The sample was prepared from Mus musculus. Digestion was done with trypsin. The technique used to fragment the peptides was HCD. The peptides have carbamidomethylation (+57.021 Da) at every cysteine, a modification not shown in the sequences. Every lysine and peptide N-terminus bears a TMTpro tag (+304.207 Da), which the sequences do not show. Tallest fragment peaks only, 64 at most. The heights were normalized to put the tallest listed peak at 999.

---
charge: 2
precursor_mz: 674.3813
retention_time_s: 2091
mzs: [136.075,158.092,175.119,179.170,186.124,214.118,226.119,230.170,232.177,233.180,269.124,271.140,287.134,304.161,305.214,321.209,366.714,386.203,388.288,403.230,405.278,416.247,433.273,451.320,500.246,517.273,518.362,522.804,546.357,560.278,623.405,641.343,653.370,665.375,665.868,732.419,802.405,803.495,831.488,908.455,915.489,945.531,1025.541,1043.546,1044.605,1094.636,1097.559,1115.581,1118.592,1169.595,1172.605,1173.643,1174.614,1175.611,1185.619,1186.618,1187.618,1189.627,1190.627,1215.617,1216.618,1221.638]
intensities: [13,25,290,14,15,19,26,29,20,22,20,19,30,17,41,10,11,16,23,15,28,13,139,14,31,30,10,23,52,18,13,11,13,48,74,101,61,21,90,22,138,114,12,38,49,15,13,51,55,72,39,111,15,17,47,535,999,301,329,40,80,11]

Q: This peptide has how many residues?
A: Peptide length = 9 residues.

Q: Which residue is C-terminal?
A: Arginine (R).

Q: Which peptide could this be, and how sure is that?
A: QLEGVNVER
How sure: very high

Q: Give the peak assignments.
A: 175.119 (y1), 433.273 (b1), 915.489 (y8), 945.531 (b6), 1173.643 (b8), 732.419 (b4), 831.488 (b5), 665.868 (precursor-NH3++), 802.405 (y7), 546.357 (b2), 1044.605 (b7), 665.375 (precursor-H2O++), 305.214 (cleaved tag), 500.246 (y4-NH3), 517.273 (y4), 287.134 (y2-NH3), 405.278 (a1), 158.092 (y1-NH3), 803.495 (a5), 271.140 (int(GVN)), 304.161 (y2), 386.203 (y3-NH3), 403.230 (y3), 518.362 (a2)

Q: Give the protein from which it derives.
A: Vacuolar protein sorting-associated protein 35 (Vps35, Q9EQH3), residues 229 to 237.